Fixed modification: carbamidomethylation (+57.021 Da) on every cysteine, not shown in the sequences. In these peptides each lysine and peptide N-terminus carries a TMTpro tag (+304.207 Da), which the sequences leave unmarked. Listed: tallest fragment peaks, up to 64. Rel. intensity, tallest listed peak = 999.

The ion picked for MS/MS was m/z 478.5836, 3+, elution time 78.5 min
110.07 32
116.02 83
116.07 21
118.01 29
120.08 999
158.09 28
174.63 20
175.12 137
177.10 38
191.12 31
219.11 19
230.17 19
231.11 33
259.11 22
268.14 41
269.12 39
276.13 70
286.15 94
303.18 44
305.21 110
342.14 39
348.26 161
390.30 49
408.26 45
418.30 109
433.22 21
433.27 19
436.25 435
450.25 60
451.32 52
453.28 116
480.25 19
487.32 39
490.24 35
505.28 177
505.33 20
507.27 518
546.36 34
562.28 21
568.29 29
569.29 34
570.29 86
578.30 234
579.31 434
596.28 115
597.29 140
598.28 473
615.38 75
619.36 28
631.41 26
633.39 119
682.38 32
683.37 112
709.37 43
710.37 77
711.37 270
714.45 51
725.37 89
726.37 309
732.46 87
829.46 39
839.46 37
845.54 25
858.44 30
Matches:
- MCLFAGFQR [almost certain, 99%]
Formula: C58[13C]7H101N15[15N]2O15S2; Share of listed intensity explained: 46%; Bonds covered: 8 of 8; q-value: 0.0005; Protein match: Heterogeneous nuclear ribonucleoprotein U (Hnrnpu, Q6IMY8); Protein positions: 567-575; Species: Rattus norvegicus; Stretches of unproven order: none
Matched peaks: {"120.08": "F immonium", "158.09": "y1-17", "175.12": "y1", "191.12": "internal FA-28", "219.11": "internal FA", "276.13": "internal FQ", "286.15": "y2-17", "303.18": "y2", "305.21": "intact tag", "408.26": "a1", "433.22": "y3-17", "436.25": "b1", "450.25": "y3", "490.24": "y4-17", "507.27": "y4", "568.29": "a2", "578.30": "y5", "596.28": "b2", "709.37": "b3", "725.37": "y6"}

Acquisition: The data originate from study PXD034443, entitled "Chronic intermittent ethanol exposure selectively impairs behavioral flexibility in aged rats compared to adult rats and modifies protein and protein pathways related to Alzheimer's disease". The material is from Rattus norvegicus. The sample: material: hippocampus; time: aged (70 weeks old at start); tmt mix: ethanol gavage and water gavage rats; fraction: 23. The enzyme used for digestion was trypsin. The measurements were made on Q Exactive HF.